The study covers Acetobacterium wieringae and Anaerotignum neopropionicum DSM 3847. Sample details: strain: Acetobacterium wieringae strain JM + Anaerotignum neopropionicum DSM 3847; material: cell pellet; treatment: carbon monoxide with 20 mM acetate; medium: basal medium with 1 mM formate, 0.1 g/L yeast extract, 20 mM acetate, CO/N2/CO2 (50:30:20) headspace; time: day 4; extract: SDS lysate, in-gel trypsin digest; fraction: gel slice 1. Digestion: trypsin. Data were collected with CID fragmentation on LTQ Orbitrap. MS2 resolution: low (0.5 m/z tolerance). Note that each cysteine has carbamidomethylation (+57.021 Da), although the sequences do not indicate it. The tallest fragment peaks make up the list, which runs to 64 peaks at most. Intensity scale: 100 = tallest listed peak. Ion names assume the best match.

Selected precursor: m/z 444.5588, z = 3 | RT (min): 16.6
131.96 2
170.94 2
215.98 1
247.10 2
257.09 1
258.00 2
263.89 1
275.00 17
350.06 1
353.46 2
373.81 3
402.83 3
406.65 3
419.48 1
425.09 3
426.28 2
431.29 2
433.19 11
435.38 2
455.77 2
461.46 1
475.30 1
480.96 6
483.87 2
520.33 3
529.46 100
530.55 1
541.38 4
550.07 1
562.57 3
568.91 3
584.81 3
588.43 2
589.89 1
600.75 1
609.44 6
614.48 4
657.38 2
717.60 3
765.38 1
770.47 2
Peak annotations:
ion	m/z
y5	562.57
y7^2	373.81
y8^2	431.29
y9^2	480.96
y11^2	609.44
b2	275.00
b6	657.38
a2	247.10
y10^2 or b10^2	529.46
Possible sequences:
- NCPVDAITGEKK 0.99
Elemental formula: C55H94N16O20S | Theoretical neutral mass: 1330.6551 Da | Precursor error: -0.4 ppm | Matched intensity: 66% | Bonds covered: 7 of 11 | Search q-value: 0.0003 | Protein: NADH-quinone oxidoreductase subunit NuoF (FXB42_01830, A0A5D0WX77) | Observed mass: 1330.655 Da | Order not fixed by the main ion series: T8-K12